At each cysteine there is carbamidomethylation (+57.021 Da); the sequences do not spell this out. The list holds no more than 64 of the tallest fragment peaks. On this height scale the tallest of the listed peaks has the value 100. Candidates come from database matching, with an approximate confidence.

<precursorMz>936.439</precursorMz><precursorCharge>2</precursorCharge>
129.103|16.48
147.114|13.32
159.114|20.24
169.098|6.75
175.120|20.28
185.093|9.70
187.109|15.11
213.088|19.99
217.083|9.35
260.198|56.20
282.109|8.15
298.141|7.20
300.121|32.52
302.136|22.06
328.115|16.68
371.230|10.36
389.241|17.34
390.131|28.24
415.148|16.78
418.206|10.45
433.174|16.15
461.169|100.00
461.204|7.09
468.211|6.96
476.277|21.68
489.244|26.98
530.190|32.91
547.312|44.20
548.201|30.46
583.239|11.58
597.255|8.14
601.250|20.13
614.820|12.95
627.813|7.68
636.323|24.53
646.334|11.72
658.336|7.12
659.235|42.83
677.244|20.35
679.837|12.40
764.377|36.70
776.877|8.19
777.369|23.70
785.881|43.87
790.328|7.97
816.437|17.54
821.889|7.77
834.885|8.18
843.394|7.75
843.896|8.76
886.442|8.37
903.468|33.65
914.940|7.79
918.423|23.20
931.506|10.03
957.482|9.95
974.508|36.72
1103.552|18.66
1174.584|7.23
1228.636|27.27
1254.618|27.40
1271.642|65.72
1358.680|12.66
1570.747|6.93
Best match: SVDPDSPAEASGLR[+0.9840]AQDR - probable
Chemical formula: C75H122N24O32 | Matched intensity: 53% | Bonds covered: 13 of 17 | Source protein: Na(+)/H(+) exchange regulatory cofactor NHE-RF1 (NHERF1, O14745) | Stretches of unproven order: S1-V2, P4-D5, G12-L13, Q16-D17
Interpreted peaks:
y1: 175.120
y3: 418.206
y4: 489.244
y5: 646.334
y7: 816.437
y8: 903.468
y9: 974.508
y10: 1103.552
y11: 1174.584
y12: 1271.642
y12++: 636.323
y13: 1358.680
y13++: 679.837
y15: 1570.747
y15++: 785.881
y16++: 843.394
b2: 187.109
b3: 302.136
b6: 601.250
y8-NH3: 886.442
y9-NH3: 957.482
y12-NH3: 1254.618
y12-NH3++: 627.813
y15-H2O++: 776.877
y15-NH3++: 777.369
y16-NH3++: 834.885
b2-H2O: 169.098
b6-H2O: 583.239
a2: 159.114
int. SP: 185.093
int. DP: 213.088
int. PDS-H2O: 282.109
int. PAE: 298.141
int. PDS: 300.121
int. DPD: 328.115
int. DPDS: 415.148
int. PDSPA: 468.211
int. PDSPAE: 597.255
y16++ isotope: 843.896

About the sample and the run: This one is from Homo sapiens. The proteins underwent trypsin digestion. Fragmented using HCD.